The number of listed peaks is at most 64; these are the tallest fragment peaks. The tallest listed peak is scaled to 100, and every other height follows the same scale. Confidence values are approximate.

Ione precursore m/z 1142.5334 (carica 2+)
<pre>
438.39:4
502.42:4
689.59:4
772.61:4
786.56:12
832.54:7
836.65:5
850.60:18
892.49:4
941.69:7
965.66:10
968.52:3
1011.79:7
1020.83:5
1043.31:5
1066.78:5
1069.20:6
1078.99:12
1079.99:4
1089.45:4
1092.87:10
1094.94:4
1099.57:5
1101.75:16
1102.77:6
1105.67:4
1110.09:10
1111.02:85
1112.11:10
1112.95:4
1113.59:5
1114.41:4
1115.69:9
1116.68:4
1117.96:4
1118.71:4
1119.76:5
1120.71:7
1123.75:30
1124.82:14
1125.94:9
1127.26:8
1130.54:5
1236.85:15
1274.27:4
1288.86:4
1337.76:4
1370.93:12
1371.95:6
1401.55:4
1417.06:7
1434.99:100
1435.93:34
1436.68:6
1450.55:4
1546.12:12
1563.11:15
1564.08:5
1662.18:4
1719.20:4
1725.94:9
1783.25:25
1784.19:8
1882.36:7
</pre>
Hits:
* M(+31.99)PPAVGHQPTLGTEM(+15.99)GSLQER (prob. 0.40)
Precursor neutral mass: 2283.052 Da
What each peak is:
689.59: y6
832.54: b8-H2O
836.65: y7
850.60: b8
965.66: y8
1066.78: y9
1105.67: y10-H2O
1123.75: y10
1124.82: y10 13C
1236.85: y11
1337.76: y12
1434.99: y13
1435.93: y13 13C
1563.11: y14
1564.08: y14 13C

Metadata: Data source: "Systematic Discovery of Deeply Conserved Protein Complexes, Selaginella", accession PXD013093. Taxonomy: Selaginella moellendorffii. Recorded for this sample: run type: fraction series; material: green tissue; extract: native protein extract, size exclusion chromatography; fraction: SEC fraction 23. Digestion protease: trypsin. Instrument of acquisition: Orbitrap Fusion Lumos. Fragment m/z values are accurate only to about 0.5.